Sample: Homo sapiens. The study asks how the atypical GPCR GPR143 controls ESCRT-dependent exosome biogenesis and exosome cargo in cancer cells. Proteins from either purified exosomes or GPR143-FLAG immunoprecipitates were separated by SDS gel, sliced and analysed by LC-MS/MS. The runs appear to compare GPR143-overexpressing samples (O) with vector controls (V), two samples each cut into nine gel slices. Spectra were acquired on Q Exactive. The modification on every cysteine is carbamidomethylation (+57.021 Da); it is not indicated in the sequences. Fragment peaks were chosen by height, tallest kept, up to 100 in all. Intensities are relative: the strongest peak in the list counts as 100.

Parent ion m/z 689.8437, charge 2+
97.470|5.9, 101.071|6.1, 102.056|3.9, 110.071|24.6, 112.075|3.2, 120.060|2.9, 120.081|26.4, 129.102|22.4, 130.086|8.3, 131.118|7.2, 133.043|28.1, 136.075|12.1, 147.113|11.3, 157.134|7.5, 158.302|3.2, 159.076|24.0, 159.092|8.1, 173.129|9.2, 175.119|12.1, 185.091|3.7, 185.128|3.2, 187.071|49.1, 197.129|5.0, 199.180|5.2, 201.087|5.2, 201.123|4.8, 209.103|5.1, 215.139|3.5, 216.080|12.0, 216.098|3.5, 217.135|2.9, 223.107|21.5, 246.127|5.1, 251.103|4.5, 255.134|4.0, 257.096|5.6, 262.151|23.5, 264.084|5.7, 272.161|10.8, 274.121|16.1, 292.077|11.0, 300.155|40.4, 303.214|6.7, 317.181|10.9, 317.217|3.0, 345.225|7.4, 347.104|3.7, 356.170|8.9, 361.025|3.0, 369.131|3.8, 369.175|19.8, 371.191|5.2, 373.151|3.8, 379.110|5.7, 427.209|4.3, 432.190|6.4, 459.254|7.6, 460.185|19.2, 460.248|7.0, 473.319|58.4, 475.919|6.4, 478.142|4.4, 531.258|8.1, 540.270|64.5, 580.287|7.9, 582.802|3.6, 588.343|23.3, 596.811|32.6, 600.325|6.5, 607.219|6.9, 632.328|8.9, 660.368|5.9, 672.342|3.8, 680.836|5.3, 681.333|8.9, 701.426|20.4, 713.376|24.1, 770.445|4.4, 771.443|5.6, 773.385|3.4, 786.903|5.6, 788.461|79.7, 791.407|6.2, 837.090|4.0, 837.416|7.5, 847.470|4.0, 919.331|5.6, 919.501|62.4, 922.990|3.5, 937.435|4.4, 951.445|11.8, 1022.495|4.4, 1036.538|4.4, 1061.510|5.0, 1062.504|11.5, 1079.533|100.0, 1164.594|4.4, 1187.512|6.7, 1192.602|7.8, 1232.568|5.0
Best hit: DAICMSLDGLRK 99%
Modified residues: only the fixed ones | Formula: C56H99N17O19S2 | Precursor error: -1.2 ppm | Explained intensity: 63% | Bonds covered: 10 of 11 | From protein: Brefeldin A-inhibited guanine nucleotide-exchange protein 3 (ARFGEF3, Q5TH69) | Location: 909-920 | Taxon: Homo sapiens | Order taken from the database: G9-L10
Fragment annotation:
129.102 → y1-H2O
130.086 → y1-NH3
133.043 → imm(C(cam))
147.113 → y1
157.134 → internal AI-CO
159.076 → a2
173.129 → internal SL-CO
185.128 → internal AI
187.071 → b2
201.123 → internal SL
246.127 → internal IC-CO
264.084 → internal CM-CO
272.161 → a3
274.121 → internal IC
292.077 → internal CM
300.155 → b3
303.214 → y2
379.110 → internal CMS
432.190 → a4
460.185 → b4
473.319 → y4
531.258 → y9-H2O++
540.270 → y9++
588.343 → y5
596.811 → y10++
632.328 → y11++
680.836 → precursor-H2O++
681.333 → precursor-NH3++
701.426 → y6
770.445 → y7-H2O
788.461 → y7
919.501 → y8
1061.510 → y9-H2O
1062.504 → y9-NH3
1079.533 → y9
1232.568 → b11